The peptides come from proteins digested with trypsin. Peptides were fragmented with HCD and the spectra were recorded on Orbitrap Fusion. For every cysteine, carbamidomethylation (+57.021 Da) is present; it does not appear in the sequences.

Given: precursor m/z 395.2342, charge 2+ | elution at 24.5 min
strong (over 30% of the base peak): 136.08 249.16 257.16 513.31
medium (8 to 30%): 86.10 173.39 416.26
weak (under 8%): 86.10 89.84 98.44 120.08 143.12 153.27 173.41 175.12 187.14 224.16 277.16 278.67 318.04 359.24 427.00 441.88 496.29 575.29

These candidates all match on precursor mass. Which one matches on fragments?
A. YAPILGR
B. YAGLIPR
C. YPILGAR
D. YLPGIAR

(D)

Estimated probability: 0.95
What each peak is:
mz,ion
175.12,y1
359.24,y3
416.26,y4
513.31,y5
257.16,y5 2+
277.16,b2
496.29,y5-NH3
249.16,a2
86.10,imm. L/I
136.08,imm. Y